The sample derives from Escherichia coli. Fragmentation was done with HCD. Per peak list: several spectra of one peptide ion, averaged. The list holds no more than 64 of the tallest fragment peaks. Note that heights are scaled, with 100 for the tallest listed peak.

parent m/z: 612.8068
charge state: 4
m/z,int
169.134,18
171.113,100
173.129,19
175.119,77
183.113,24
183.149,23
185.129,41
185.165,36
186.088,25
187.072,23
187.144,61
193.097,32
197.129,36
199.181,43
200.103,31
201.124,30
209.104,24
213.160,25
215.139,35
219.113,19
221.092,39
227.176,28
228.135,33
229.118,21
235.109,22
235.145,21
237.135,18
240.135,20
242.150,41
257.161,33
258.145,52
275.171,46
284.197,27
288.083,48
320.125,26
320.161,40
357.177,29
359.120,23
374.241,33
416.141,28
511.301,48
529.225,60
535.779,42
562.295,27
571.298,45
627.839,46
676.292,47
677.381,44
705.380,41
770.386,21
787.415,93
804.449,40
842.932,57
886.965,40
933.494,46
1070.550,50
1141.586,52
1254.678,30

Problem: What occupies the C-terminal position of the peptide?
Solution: It is lysine (K).

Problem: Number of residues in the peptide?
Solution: Peptide length = 23 residues.

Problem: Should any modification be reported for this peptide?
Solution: Modifications to report: none.

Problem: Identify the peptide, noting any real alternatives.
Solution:
  LGADGDFAQGYVIAHEVGHHVQK, 0.99

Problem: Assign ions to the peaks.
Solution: b_2 171.113; y_14++ 787.415; b_6 529.225; y_15-NH3++ 842.932; y_10 1141.586; y_2-NH3 258.145; y_9 1070.550; internal DGD 288.083; y_4 511.301; b_7 676.292; y_2 275.171; y_11++ 627.839; y_8 933.494; y_10++ 571.298; y_9++ 535.779; b_3 242.150; y_6 705.380; internal IA 185.129; internal GYV 320.161; y_7 804.449; y_16++ 886.965; internal GY 221.092; internal VI-CO 185.165; internal VQ 228.135; y_2-H2O 257.161; y_3 374.241; internal GY-CO 193.097; internal AQ 200.103; y_11 1254.678; internal EV-CO 201.124; b_4 357.177; internal VIA 284.197; y_10-H2O++ 562.295; internal GDF 320.125; internal QG 186.088; internal VI 213.160; internal AH 209.104; internal ADGD 359.120; internal AD 187.072; internal EV 229.118; internal FA 219.113; internal HV 237.135

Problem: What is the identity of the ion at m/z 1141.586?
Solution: m/z 1141.586 is y_10: the last 10 residues (AHEVGHHVQK), charge 1+.

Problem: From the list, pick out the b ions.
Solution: b2, b3, b4, b6 and b7.